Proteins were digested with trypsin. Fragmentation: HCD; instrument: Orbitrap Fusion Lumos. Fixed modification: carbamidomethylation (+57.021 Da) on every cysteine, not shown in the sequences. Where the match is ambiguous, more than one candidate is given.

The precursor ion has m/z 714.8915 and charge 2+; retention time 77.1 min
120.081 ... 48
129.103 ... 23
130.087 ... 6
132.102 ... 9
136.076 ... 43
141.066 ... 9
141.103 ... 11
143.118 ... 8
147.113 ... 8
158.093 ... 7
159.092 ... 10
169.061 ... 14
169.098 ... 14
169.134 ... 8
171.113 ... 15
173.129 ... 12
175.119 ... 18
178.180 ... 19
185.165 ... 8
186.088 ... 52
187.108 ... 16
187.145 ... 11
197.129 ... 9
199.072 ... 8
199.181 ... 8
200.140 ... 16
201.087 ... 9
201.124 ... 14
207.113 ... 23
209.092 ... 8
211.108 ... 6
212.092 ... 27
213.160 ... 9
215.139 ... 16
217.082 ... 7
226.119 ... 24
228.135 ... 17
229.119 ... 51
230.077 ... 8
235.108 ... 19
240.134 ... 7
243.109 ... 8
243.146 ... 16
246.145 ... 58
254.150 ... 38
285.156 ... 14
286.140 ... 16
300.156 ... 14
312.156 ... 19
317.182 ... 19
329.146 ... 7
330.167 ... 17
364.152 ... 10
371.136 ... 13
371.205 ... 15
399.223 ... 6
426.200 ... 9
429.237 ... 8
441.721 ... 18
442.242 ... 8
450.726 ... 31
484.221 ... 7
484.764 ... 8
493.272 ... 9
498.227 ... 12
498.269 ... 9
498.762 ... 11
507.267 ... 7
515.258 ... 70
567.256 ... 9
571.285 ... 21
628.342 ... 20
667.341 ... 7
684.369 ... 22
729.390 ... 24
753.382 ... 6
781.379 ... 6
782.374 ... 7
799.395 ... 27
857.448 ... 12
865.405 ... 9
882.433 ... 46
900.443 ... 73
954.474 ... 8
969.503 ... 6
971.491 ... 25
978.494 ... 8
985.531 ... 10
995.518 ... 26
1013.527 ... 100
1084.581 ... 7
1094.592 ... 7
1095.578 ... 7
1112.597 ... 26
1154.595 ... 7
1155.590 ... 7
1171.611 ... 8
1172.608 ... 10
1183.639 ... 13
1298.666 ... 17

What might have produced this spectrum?
NKQAELDTLVANL (99%)

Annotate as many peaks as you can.
* 132.10 = y1
* 143.12 = internal VA-CO
* 158.09 = internal AN-CO
* 171.11 = internal VA
* 185.17 = internal LV-CO
* 186.09 = internal AN
* 187.15 = internal TL-CO
* 197.13 = internal TL-H2O
* 199.07 = internal DT-H2O
* 201.09 = internal AE
* 213.16 = internal LV
* 215.14 = internal TL
* 217.08 = internal DT
* 226.12 = b2-NH3
* 228.14 = y2-H2O
* 229.12 = y2-NH3
* 243.15 = b2
* 246.15 = y2
* 285.16 = internal VAN
* 300.16 = y3-NH3
* 312.16 = internal LDT-H2O
* 317.18 = y3
* 329.15 = internal QAE
* 330.17 = internal LDT
* 371.21 = b3
* 399.22 = y4-NH3
* 429.24 = internal DTLV
* 441.72 = b8-H2O^2
* 442.24 = b4
* 450.73 = b8^2
* 507.27 = b9^2
* 571.29 = b5
* 667.34 = b6-NH3
* 684.37 = b6
* 781.38 = b7-H2O
* 782.37 = b7-NH3
* 799.40 = b7
* 882.43 = b8-H2O
* 900.44 = b8
* 985.53 = a9
* 995.52 = b9-H2O
* 1013.53 = b9
* 1094.59 = b10-H2O
* 1095.58 = b10-NH3
* 1112.60 = b10
* 1183.64 = b11